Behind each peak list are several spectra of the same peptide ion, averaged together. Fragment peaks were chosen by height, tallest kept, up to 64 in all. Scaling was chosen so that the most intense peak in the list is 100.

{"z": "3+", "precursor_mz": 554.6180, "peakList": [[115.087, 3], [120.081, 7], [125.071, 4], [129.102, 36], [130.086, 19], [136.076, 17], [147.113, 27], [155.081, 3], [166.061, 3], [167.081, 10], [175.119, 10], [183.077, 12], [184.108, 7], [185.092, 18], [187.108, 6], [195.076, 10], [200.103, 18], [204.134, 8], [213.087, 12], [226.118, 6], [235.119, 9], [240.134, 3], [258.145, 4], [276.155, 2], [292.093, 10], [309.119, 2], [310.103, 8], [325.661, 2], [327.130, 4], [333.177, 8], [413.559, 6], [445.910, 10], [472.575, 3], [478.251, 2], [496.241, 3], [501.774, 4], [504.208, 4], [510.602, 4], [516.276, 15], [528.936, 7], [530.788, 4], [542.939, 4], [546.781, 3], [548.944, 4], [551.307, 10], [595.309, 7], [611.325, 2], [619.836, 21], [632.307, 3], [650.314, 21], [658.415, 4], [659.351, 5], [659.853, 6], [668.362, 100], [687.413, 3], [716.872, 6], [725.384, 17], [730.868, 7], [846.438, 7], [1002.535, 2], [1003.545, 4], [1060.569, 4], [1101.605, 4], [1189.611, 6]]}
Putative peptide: DPNPHVRPVPGYGEK - 99%
Chemical formula: C74H112N22O22
Monoisotopic mass: 1660.8322 Da
From protein: Luciferase-like monooxygenase (yhbW, P0ADV5)
Order not shown by the fragments: P8-V9, P10-G11
Assignments: 147.11 -> y1 +K, 276.16 -> y2 +E, 333.18 -> y3 +G, 496.24 -> y4 +Y, 650.31 -> y6 +PG, 325.66 -> y6²⁺, 846.44 -> y8 +PV, 1002.54 -> y9 +R, 501.77 -> y9²⁺, 1101.61 -> y10 +V, 551.31 -> y10²⁺, 619.84 -> y11²⁺ +H, 668.36 -> y12²⁺ +P, 445.91 -> y12³⁺, 725.38 -> y13²⁺ +N, 516.28 -> y14³⁺ +P, 213.09 -> b2 +DP, 327.13 -> b3 +N, 129.10 -> y1-H2O, 130.09 -> y1-NH3, 258.15 -> y2-H2O, 632.31 -> y6-H2O, 611.33 -> y11-NH3²⁺, 659.35 -> y12-H2O²⁺, 659.85 -> y12-NH3²⁺, 716.87 -> y13-NH3²⁺, 195.08 -> b2-H2O, 309.12 -> b3-H2O, 310.10 -> b3-NH3, 546.78 -> b10-NH3²⁺, 185.09 -> a2, 548.94 -> precursor-NH3³⁺, 155.08 -> internal-PG, 235.12 -> internal-PH, 504.21 -> internal-PGYGE, 136.08 -> immonium Y

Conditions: Sample: Escherichia coli. The experiment used HCD for fragmentation.